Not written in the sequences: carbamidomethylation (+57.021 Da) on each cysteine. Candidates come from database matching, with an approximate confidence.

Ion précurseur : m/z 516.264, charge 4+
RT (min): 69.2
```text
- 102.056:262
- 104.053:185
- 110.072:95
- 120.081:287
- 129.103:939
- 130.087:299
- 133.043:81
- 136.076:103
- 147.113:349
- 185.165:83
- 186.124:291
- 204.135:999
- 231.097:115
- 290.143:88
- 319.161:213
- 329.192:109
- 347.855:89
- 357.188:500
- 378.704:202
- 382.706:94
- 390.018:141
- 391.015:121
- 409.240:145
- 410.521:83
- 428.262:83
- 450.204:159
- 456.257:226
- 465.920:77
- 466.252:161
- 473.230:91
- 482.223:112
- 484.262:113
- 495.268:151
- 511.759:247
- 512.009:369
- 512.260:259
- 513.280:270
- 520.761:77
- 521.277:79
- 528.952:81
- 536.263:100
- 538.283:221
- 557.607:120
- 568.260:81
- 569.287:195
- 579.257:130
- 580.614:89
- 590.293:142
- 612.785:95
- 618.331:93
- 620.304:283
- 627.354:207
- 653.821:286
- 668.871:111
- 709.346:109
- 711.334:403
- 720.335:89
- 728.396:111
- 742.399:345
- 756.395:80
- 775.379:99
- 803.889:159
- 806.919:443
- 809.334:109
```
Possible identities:
1) RAEVGKDERVITEEMN[+0.9840]GK (prob. 99%)
Modifications: deamidation on N16
Molecular formula: C84H144N26O32S
Matched intensity: 75%
Backbone bonds with an ion: 12 of 17
Precursor neutral mass: 2061.027 Da
Stretches of unproven order: R1-E3, E8-R9, V10-I11, T12-E13
Fragment ions: 147.113 -> y1 +K | 204.135 -> y2 +G | 319.161 -> y3 +N[+0.9840] | 450.204 -> y4 +M | 809.334 -> y7 +TEE | 653.821 -> y11 2+ | 711.334 -> y12 2+ +D | 775.379 -> y13 2+ +K | 803.889 -> y14 2+ +G | 536.263 -> y14 3+ | 569.287 -> y15 3+ +V | 357.188 -> b3 +RAE | 456.257 -> b4 +V | 513.280 -> b5 +G | 756.395 -> b7 +KD | 378.704 -> b7 2+ | 521.277 -> b9 2+ +ER | 347.855 -> b9 3+ | 627.354 -> b11 2+ +VI | 742.399 -> b13 2+ +TE | 495.268 -> b13 3+ | 806.919 -> b14 2+ +E | 538.283 -> b14 3+ | 620.304 -> b16 3+ +MN[+0.9840] | 129.103 -> y1-H2O | 130.087 -> y1-NH3 | 186.124 -> y2-H2O | 668.871 -> b12-H2O 2+ | 329.192 -> a3 | 428.262 -> a4 | 511.759 -> precursor-H2O 4+ | 512.009 -> precursor-NH3 4+ | 231.097 -> int(TE) | 102.056 -> imm. E | 104.053 -> imm. M | 512.260 -> precursor-NH3 4+ 13C

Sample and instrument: Organism(s): Homo sapiens. Conditions of this sample: material: colorectal tissue, microdissected cells (FFPE); clinical group: adenoma. The digest was prepared with trypsin. Peptides were fragmented with HCD.